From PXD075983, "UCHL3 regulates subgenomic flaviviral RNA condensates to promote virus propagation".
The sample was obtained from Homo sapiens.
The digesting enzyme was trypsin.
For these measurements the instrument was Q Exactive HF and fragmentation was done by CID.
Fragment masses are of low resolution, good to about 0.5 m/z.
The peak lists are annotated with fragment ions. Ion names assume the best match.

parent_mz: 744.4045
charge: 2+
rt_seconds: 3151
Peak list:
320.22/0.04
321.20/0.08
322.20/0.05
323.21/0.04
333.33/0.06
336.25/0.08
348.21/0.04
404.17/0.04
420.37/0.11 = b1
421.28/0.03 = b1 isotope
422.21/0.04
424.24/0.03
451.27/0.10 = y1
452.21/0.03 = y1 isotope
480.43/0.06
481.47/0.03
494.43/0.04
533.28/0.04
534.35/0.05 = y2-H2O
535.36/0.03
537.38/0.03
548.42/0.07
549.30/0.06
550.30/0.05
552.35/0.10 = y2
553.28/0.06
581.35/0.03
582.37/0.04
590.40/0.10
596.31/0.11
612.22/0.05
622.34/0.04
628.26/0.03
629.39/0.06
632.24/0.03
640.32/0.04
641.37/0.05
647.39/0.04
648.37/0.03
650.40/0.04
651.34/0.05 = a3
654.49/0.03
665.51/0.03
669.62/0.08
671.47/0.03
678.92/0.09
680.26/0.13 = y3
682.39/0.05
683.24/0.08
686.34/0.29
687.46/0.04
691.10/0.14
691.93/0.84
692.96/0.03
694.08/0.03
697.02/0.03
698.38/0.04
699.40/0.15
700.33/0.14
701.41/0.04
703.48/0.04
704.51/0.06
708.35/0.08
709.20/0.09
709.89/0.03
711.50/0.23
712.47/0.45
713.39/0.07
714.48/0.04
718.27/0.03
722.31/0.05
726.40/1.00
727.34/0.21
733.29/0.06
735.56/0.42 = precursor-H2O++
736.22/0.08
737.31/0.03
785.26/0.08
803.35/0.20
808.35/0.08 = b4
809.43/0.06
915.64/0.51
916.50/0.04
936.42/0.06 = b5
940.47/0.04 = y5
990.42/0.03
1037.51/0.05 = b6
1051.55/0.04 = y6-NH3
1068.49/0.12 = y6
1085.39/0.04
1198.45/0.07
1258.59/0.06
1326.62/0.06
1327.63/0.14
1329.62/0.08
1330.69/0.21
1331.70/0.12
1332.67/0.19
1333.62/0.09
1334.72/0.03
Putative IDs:
- [TMTpro]-DQMEQTK[TMTpro], probability 90%
Monoisotopic mass: 1486.7947 Da; Mass error: -0.2 ppm; Intensity explained: 15%; Protein match: Disks large-associated protein 5 (DLGAP5, Q15398); Position in protein: 159-165; Taxon: Homo sapiens; Precursor neutral mass: 1486.794 Da; Order taken from the database: M3-E4